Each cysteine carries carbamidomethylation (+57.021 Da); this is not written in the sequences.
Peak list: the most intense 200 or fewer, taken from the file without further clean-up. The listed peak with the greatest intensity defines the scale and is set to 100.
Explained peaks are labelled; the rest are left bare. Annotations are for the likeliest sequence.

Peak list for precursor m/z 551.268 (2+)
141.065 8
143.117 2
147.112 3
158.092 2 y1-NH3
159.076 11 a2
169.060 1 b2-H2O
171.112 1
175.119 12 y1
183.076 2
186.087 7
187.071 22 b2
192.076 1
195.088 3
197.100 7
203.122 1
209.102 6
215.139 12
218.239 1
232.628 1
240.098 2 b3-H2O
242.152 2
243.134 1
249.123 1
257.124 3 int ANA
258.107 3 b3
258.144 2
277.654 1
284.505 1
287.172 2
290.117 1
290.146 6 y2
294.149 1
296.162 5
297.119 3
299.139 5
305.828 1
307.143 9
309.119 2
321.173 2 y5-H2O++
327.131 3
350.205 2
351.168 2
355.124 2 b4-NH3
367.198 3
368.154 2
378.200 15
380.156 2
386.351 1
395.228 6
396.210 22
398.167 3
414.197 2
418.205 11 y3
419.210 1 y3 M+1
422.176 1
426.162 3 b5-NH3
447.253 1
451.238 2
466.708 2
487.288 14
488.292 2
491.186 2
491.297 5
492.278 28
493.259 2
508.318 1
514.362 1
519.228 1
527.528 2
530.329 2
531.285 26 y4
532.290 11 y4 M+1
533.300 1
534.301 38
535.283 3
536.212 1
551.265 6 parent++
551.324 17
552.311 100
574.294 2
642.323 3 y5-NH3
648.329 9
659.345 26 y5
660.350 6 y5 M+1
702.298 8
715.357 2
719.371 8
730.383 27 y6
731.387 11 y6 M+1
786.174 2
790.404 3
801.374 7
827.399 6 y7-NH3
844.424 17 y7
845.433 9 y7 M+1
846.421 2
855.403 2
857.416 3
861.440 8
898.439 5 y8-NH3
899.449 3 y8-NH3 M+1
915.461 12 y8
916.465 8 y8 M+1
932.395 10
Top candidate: GEANAQLQDR
Estimated confidence: 99%
PTMs: none
Explained intensity: 36%
Backbone bonds with an ion: 8 of 9
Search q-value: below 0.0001
From protein: YicC family protein (B9G79_11030, A0A1Z3N9B0)
Location: 178-187
Protein's organism: Bdellovibrio bacteriovorus
Measured neutral mass: 1100.521 Da
Stretches of unproven order: G1-E2

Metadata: Sample conditions: organism: Bdellovibrio bacteriovorus; material: cells; extract: whole cell extract; method: Q Exactive, HCD, 120 min gradient. The enzyme used for digestion was trypsin. Fragmentation = HCD.